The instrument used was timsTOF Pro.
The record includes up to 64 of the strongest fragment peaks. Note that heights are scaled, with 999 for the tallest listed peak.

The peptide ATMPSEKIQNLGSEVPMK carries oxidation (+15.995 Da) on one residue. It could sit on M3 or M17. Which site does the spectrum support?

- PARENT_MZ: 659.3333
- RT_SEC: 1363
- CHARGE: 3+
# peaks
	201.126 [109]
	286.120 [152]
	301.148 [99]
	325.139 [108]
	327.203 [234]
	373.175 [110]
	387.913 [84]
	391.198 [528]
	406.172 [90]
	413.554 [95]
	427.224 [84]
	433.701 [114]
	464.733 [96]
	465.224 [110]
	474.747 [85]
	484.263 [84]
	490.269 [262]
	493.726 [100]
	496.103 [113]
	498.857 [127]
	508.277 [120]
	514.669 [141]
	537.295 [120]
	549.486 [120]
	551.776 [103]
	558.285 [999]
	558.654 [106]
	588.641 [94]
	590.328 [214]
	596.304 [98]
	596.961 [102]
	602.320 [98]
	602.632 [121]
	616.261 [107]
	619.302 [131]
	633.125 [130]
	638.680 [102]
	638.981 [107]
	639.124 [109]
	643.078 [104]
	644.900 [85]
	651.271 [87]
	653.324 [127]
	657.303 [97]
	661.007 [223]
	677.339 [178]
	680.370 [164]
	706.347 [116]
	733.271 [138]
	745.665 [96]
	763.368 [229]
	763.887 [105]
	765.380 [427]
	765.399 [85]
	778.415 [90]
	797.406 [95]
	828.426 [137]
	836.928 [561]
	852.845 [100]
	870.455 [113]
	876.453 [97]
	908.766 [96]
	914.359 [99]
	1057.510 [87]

Compatible with y3 at 391.198, y4 at 490.269 and y15++ at 836.928: M17. Not compatible: M3. M17 is the modified position, so the peptide reads ATMPSEKIQNLGSEVPM[Oxidation]K.

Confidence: 0.99
Ion assignments: 391.20 is y3; 490.27 is y4; 619.30 is y5; 706.35 is y6; 763.37 is y7; 876.45 is y8; 680.37 is y12++; 836.93 is y15++; 373.18 is b7++; 327.20 is y3-CH4SO; 828.43 is y15-NH3++; 286.12 is b3-H2O; 653.32 is prec-H2O+++